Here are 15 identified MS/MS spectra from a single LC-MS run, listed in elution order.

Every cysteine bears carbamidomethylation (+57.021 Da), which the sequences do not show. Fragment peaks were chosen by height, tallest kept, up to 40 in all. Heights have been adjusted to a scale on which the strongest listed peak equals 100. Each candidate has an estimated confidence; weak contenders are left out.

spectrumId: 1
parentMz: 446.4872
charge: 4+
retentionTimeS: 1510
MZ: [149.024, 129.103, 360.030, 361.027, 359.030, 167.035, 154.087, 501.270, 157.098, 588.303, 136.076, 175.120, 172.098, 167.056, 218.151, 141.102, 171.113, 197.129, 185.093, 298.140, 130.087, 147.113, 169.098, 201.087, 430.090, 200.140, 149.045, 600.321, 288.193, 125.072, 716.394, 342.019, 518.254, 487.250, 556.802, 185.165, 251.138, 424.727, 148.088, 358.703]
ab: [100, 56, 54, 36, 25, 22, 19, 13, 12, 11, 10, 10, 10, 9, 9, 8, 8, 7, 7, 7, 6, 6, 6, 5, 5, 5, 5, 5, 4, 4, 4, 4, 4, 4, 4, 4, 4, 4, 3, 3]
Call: SPAEAKSPAEVKSPGEAK
Estimated probability: 0.90
Modified residues: none
Intensity explained: 28%
Backbone bonds with an ion: 9 of 17
Assigned peaks:
y1: 147.113
y2: 218.151
y5: 501.270
y5++: 251.138
y6: 588.303
y7: 716.394
y7++: 358.703
y11++: 556.802
y12++: 600.321
y17++++: 424.727
b2: 185.093
y1-H2O: 129.103
y1-NH3: 130.087
y2-H2O: 200.140
a2: 157.098

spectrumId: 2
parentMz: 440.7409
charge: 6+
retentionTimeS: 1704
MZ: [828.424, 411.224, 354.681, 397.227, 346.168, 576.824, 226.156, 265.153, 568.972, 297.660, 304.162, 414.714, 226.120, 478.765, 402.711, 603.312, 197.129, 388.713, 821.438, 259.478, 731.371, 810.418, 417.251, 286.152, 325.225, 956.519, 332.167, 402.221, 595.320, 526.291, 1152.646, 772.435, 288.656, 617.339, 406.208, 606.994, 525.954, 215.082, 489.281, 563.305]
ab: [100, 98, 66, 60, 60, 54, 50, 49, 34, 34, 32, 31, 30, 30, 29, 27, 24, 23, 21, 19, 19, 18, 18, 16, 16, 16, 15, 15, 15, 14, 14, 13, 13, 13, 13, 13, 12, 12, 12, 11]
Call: GRKDHNIPQESPKPVKPQGELER
Estimated probability: 0.90
Modified residues: none
Intensity explained: 73%
Backbone bonds with an ion: 10 of 22
Assigned peaks:
y2: 304.162
y3: 417.251
y5: 603.312
y6: 731.371
y7: 828.424
y7++: 414.714
y8: 956.519
y8++: 478.765
y10: 1152.646
y10++: 576.824
y16+++: 606.994
b5++: 297.660
b6++: 354.681
b7: 821.438
b7++: 411.224
y2-H2O: 286.152
y7-H2O: 810.418
b5-H2O++: 288.656
b6-NH3++: 346.168
b7-H2O++: 402.221
b7-NH3++: 402.711
internal PV: 197.129
internal PQ: 226.120
internal PK: 226.156
internal KPV: 325.225

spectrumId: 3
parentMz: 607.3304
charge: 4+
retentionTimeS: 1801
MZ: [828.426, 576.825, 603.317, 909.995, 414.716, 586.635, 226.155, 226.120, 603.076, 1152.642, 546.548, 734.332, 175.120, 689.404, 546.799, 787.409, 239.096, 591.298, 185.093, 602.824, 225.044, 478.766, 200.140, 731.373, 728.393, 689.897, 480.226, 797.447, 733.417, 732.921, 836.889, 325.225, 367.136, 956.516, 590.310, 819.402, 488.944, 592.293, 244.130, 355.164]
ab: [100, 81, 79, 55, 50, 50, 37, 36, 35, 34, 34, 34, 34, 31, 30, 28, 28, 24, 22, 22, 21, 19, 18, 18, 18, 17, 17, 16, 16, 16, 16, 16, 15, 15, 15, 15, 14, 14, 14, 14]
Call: KDHNIPQESPKPVKPQGELER
Estimated probability: 0.99
Modified residues: none
Intensity explained: 79%
Backbone bonds with an ion: 11 of 20
Assigned peaks:
y1: 175.120
y5: 603.317
y6: 731.373
y7: 828.426
y7++: 414.716
y8: 956.516
y8++: 478.766
y10: 1152.642
y10++: 576.825
y12++: 689.404
y13++: 732.921
y13+++: 488.944
y14++: 797.447
y16++: 909.995
y19+++: 728.393
y19++++: 546.548
b2: 244.130
b2-H2O: 226.120
b5-H2O: 590.310
b5-NH3: 591.298
precursor-H2O++++: 602.824
precursor-NH3++++: 603.076
internal SP: 185.093
internal PK: 226.155
internal KPV: 325.225
internal PQE: 355.164
internal DHN: 367.136
internal DHNI: 480.226
y19++++ M+1: 546.799
y13++ M+1: 733.417

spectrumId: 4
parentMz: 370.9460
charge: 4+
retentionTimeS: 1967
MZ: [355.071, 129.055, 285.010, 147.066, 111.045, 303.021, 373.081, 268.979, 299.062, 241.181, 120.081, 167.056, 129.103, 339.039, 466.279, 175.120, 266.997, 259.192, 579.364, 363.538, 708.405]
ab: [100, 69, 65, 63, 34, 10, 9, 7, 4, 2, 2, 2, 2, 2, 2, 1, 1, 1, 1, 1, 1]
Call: GQCKDALEIYKR
Estimated probability: 0.90
Modified residues: only the fixed ones
Intensity explained: 1%
Backbone bonds with an ion: 4 of 11
Assigned peaks:
y1: 175.120
y3: 466.279
y4: 579.364
y5: 708.405

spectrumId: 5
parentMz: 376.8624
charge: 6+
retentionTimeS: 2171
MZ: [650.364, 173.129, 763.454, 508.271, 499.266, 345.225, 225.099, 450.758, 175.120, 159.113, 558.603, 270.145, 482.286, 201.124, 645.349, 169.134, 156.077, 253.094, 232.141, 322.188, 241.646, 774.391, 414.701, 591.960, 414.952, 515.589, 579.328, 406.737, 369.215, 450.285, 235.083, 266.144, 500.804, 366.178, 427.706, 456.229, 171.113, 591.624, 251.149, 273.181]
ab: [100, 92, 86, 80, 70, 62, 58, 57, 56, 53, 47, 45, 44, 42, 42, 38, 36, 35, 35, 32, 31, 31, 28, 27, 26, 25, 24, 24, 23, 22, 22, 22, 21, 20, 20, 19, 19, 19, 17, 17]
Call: TVSVPVEGRPHGEHEYHLGR
Estimated probability: 0.99
Modified residues: none
Intensity explained: 41%
Backbone bonds with an ion: 11 of 19
Assigned peaks:
y1: 175.120
y2: 232.141
y3: 345.225
y4: 482.286
y4++: 241.646
y5: 645.349
y6: 774.391
y7++: 456.229
y13+++: 515.589
y14+++: 558.603
y15+++: 591.624
b2: 201.124
b3-H2O: 270.145
b4-H2O: 369.215
a2: 173.129
y15+++ M+1: 591.960

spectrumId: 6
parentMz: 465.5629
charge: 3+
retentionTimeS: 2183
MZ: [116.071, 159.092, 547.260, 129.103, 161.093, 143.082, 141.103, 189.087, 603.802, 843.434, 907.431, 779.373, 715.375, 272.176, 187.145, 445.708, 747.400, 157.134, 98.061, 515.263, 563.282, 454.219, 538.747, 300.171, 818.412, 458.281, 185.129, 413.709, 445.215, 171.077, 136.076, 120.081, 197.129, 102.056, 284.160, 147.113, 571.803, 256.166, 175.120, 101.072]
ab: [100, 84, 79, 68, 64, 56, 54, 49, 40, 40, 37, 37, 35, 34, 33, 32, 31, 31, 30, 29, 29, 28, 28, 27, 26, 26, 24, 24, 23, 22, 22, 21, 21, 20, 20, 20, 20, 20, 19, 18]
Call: STLWQEEM(+15.99)RAK
Estimated probability: 0.99
Modified residues: oxidation on M8
Intensity explained: 56%
Backbone bonds with an ion: 5 of 10
Assigned peaks:
y1: 147.113
y6: 779.373
y7: 907.431
y7++: 454.219
y8++: 547.260
y9++: 603.802
b2: 189.087
y1-H2O: 129.103
y6-CH4SO: 715.375
y7-CH4SO: 843.434
y7-H2O++: 445.215
y7-NH3++: 445.708
y8-CH4SO++: 515.263
y8-NH3++: 538.747
y9-CH4SO++: 571.803
b2-H2O: 171.077
b3-H2O: 284.160
a2: 161.093
immonium Q: 101.072
immonium E: 102.056
immonium W: 159.092

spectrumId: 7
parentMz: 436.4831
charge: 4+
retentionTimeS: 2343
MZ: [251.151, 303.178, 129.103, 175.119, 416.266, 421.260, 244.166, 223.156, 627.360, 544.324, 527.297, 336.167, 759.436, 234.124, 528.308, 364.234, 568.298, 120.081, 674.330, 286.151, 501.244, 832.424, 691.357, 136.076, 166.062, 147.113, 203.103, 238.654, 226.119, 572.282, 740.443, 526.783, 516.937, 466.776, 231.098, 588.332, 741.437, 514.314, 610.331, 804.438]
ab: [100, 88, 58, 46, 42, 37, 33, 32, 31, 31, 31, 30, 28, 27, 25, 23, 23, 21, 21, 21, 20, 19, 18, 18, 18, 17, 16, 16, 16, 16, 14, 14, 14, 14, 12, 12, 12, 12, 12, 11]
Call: LHIGM(+15.99)ENKIM(+15.99)QLQR
Estimated probability: 0.99
Modified residues: oxidation on M5 and oxidation on M10
Intensity explained: 57%
Backbone bonds with an ion: 11 of 13
Assigned peaks:
y1: 175.119
y2: 303.178
y3: 416.266
y4: 544.324
y5: 691.357
y6: 804.438
y7++: 466.776
b2: 251.151
b3: 364.234
b4: 421.260
b5: 568.298
b9++: 526.783
y2-NH3: 286.151
y4-NH3: 527.297
y5-CH4SO: 627.360
y5-NH3: 674.330
y6-CH4SO: 740.443
a2: 223.156

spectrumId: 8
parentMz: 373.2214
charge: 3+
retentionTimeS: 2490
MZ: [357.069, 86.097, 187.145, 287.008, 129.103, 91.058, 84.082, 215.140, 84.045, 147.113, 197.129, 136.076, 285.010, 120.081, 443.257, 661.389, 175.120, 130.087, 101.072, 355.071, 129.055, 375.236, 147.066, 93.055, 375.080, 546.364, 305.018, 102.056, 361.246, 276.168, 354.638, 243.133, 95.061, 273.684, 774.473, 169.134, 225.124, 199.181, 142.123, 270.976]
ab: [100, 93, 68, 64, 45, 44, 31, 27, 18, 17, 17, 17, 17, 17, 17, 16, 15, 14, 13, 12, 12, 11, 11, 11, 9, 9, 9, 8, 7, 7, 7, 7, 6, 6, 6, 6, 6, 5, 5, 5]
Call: TIELDGKTIK
Estimated probability: 0.99
Modified residues: none
Intensity explained: 49%
Backbone bonds with an ion: 6 of 9
Assigned peaks:
y1: 147.113
y3: 361.246
y5: 546.364
y5++: 273.684
y6: 661.389
y7: 774.473
b2: 215.140
y1-H2O: 129.103
y1-NH3: 130.087
y8-H2O++: 443.257
b2-H2O: 197.129
a2: 187.145
immonium E-H2O: 84.045
immonium K-NH3: 84.082
immonium L/I: 86.097
immonium E: 102.056

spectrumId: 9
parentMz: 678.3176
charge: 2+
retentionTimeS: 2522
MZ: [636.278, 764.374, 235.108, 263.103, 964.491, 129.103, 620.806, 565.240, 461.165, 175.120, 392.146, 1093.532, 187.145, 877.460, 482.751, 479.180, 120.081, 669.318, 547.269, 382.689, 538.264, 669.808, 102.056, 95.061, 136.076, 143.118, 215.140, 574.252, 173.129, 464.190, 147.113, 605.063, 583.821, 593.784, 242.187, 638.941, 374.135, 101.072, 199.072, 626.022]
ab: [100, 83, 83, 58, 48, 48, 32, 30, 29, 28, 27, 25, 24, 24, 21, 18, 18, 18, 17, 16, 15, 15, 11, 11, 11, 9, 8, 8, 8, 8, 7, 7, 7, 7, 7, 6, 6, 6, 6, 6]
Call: DFESLKATCER
Estimated probability: 0.99
Modified residues: only the fixed ones
Intensity explained: 81%
Backbone bonds with an ion: 9 of 10
Assigned peaks:
y1: 175.120
y3: 464.190
y4: 565.240
y5: 636.278
y6: 764.374
y6++: 382.689
y7: 877.460
y8: 964.491
y8++: 482.751
y9: 1093.532
y9++: 547.269
y10++: 620.806
b2: 263.103
b3: 392.146
b4: 479.180
y9-H2O++: 538.264
b3-H2O: 374.135
b4-H2O: 461.165
b5-H2O: 574.252
a2: 235.108
precursor-H2O++: 669.318
precursor-NH3++: 669.808
internal LK: 242.187
immonium E: 102.056
immonium F: 120.081

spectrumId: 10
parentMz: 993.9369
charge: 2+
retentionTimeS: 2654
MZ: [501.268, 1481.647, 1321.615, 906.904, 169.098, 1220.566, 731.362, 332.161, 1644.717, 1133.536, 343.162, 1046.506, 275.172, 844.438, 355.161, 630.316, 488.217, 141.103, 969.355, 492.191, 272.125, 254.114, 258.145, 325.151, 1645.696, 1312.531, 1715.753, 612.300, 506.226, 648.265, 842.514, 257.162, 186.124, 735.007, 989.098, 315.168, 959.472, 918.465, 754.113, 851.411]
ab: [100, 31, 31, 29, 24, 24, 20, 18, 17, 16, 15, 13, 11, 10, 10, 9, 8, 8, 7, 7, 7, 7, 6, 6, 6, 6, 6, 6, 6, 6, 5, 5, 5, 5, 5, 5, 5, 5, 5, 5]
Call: SSPAYCTSSSDITEPEQK
Estimated probability: 0.99
Modified residues: only the fixed ones
Intensity explained: 89%
Backbone bonds with an ion: 14 of 17
Assigned peaks:
y2: 275.172
y4: 501.268
y5: 630.316
y6: 731.362
y7: 844.438
y8: 959.472
y9: 1046.506
y10: 1133.536
y11: 1220.566
y12: 1321.615
y13: 1481.647
y14: 1644.717
y15: 1715.753
y16++: 906.904
b3: 272.125
b4: 343.162
b5: 506.226
y2-H2O: 257.162
y2-NH3: 258.145
y5-H2O: 612.300
b3-H2O: 254.114
b4-H2O: 325.151
b5-H2O: 488.217
a4: 315.168
internal PA-CO: 141.103
internal PA: 169.098
internal PAY: 332.161
internal PEQ: 355.161
internal PAYC: 492.191

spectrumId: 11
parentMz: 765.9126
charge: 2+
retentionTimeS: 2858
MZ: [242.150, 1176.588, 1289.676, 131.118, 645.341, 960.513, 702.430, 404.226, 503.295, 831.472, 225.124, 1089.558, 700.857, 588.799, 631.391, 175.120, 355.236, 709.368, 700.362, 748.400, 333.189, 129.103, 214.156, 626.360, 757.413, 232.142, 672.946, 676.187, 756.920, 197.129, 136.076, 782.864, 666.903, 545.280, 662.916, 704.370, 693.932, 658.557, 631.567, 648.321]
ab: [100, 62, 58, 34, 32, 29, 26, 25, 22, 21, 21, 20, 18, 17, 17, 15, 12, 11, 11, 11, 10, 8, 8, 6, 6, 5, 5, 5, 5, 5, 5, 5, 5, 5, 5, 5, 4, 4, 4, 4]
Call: LQLSEEEAKVATGR
Estimated probability: 0.99
Modified residues: none
Intensity explained: 79%
Backbone bonds with an ion: 13 of 13
Assigned peaks:
y1: 175.120
y2: 232.142
y3: 333.189
y4: 404.226
y5: 503.295
y6: 631.391
y7: 702.430
y8: 831.472
y9: 960.513
y10: 1089.558
y10++: 545.280
y11: 1176.588
y11++: 588.799
y12: 1289.676
y12++: 645.341
y13++: 709.368
b2: 242.150
b3: 355.236
y13-NH3++: 700.857
b2-NH3: 225.124
a2: 214.156

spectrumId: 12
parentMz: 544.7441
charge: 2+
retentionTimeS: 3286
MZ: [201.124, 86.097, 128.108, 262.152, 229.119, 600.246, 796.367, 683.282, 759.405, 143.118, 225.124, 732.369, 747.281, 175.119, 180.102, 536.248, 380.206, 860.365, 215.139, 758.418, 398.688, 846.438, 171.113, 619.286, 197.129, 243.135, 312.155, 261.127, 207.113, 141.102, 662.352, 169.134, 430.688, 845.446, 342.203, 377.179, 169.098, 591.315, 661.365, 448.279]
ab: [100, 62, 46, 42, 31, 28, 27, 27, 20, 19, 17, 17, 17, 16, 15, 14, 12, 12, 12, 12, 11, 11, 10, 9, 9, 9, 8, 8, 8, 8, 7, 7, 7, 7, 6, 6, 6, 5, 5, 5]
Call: DILM(+15.99)YM(+15.99)DR
Estimated probability: 0.99
Modified residues: oxidation on M4 and oxidation on M6
Intensity explained: 53%
Backbone bonds with an ion: 4 of 7
Assigned peaks:
y1: 175.119
y4: 600.246
y5: 747.281
y6: 860.365
y6++: 430.688
b2: 229.119
b3: 342.203
y4-CH4SO: 536.248
y5-CH4SO: 683.282
y6-CH4SO: 796.367
y6-CH4SO++: 398.688
a2: 201.124
internal LM(+15.99): 261.127
immonium L/I: 86.097

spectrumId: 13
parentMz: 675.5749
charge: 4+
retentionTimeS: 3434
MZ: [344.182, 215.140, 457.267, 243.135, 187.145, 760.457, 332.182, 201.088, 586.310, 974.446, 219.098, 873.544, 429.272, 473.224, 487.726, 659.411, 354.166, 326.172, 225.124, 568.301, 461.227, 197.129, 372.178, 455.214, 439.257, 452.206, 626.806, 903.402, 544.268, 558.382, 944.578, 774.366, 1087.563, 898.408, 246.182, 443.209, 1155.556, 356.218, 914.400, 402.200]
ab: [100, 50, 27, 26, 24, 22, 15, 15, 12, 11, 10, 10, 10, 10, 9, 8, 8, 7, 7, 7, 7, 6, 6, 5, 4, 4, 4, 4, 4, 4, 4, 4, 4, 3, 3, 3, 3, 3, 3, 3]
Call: KKTDDDAEAICSM(+15.99)CNALTTAQIVK
Estimated probability: 0.90
Modified residues: oxidation on M13
Intensity explained: 18%
Backbone bonds with an ion: 9 of 23
Assigned peaks:
y2: 246.182
y6: 659.411
y7: 760.457
y8: 873.544
y9: 944.578
b7: 774.366
b8: 903.402
b8++: 452.206
b9: 974.446
b9++: 487.726
b10++: 544.268

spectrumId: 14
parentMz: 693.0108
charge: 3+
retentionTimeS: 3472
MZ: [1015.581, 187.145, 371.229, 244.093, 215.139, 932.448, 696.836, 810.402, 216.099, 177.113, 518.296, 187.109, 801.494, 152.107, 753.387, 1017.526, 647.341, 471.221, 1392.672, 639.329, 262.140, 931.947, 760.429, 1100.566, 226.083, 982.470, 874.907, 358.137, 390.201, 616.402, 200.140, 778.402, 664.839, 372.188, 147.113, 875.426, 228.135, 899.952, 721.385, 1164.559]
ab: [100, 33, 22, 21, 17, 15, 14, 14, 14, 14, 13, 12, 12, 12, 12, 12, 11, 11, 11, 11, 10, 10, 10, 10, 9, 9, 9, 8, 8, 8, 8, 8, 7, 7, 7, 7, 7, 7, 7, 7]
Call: LTNENLDLM(+15.99)EQLEKQDK
Estimated probability: 0.99
Modified residues: oxidation on M9
Intensity explained: 68%
Backbone bonds with an ion: 14 of 16
Assigned peaks:
y1: 147.113
y2: 262.140
y3: 390.201
y4: 518.296
y5: 647.341
y6: 760.429
y8: 1017.526
y9: 1164.559
y10++: 639.329
y11: 1392.672
y11++: 696.836
y12++: 753.387
y13++: 810.402
y15++: 931.947
y16++: 982.470
b2: 215.139
y3-H2O: 372.188
y9-CH4SO: 1100.566
y11-CH4SO++: 664.839
y12-CH4SO++: 721.385
y13-CH4SO++: 778.402
y15-CH4SO++: 899.952
a2: 187.145
internal NL-CO: 200.140
internal TN: 216.099
internal NE-H2O: 226.083
internal NL: 228.135
internal NE: 244.093
internal NEN: 358.137
internal LEK: 371.229
internal NENL: 471.221
y15++ M+1: 932.448

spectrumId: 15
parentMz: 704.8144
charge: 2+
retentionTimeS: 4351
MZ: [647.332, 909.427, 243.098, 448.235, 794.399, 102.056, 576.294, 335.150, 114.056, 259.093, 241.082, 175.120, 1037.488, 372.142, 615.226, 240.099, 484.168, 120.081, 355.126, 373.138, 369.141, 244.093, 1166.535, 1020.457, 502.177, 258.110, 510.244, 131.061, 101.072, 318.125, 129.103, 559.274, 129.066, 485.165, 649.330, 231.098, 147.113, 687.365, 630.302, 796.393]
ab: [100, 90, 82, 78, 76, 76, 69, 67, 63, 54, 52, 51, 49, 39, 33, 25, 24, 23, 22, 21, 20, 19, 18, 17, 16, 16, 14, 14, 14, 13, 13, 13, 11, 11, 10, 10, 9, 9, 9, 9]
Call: (+42.01)-AEEQDFAQLCR
Estimated probability: 0.99
Modified residues: acetylation on the N-terminus
Intensity explained: 90%
Backbone bonds with an ion: 10 of 10
Assigned peaks:
y1: 175.120
y2: 335.150
y3: 448.235
y4: 576.294
y5: 647.332
y6: 794.399
y7: 909.427
y8: 1037.488
y9: 1166.535
b1: 114.056
b2: 243.098
b3: 372.142
b5: 615.226
y2-NH3: 318.125
y5-NH3: 630.302
y8-NH3: 1020.457
y8-H2O++: 510.244
internal EE-CO: 231.098
internal EQ-H2O: 240.099
internal EE-H2O: 241.082
internal QD: 244.093
internal EQ: 258.110
internal EE: 259.093
internal EQD-H2O: 355.126
internal EQD: 373.138
internal EEQD: 502.177
immonium Q: 101.072
immonium E: 102.056
immonium F: 120.081

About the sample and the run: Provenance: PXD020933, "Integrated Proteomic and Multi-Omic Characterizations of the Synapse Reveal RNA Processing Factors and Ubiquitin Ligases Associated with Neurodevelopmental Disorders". Species listed for the study: Homo sapiens and Mus musculus. The study maps the composition of the excitatory synapse by proteomics of postsynaptic density (PSD) preparations from human iPSC-derived induced neurons and third-trimester fetal human cortex. It also maps the interactors of the neurodevelopmental disorder proteins CUL3 and DDX3X by immunoprecipitation from adult mouse cortex, with IgG as control. Sample conditions: material: cortex; genotype: wild type; treatment: immunoprecipitation with anti-CUL3; time: adult; extract: immunoprecipitate. Protein digestion was performed with trypsin. Instrument: Q Exactive (fragmentation by HCD).